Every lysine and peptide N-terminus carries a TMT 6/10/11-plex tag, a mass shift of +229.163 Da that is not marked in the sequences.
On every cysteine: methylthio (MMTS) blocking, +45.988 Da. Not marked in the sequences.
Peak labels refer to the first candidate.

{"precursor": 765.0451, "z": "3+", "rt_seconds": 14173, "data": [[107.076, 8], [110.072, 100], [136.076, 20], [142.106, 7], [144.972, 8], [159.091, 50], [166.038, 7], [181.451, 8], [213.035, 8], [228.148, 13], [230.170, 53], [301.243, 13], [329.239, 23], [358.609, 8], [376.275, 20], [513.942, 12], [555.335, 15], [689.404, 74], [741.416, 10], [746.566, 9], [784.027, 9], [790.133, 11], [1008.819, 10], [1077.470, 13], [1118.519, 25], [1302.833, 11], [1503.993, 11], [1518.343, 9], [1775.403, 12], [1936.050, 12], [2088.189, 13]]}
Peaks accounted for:
376.275,y1 +K
689.404,y4 +PSE
329.239,b1 +V
555.335,b3 +PE
741.416,b4 +W
1118.519,b7 +CLD
301.243,a1
110.072,immonium H
136.076,immonium Y
159.091,immonium W
230.170,tag ion
Call: VPEWCLDYWHPSEK
Posterior probability: 0.90
Mods: only the fixed ones | Theoretical neutral mass: 2292.1113 Da | Matched intensity: 67% | Protein match: NADH dehydrogenase [ubiquinone] 1 beta subcomplex subunit 9 (NDUFB9, G1TQG1) | Position in protein: 129-142 | Species: Oryctolagus cuniculus | Observed mass: 2292.113 Da | Residues the ladder does not order: P2-E3, C5-D7, Y8-H10, P11-E13

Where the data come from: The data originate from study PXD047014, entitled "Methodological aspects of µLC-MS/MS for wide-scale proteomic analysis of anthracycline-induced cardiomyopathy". The specimen is from Oryctolagus cuniculus. Sample details: strain: New Zealand White; material: left ventricular myocardium; tmt channels: daunorubicin-treated and saline control, 3 animals each. Digestion: trypsin. Precursors were fragmented using HCD; instrument: Q Exactive.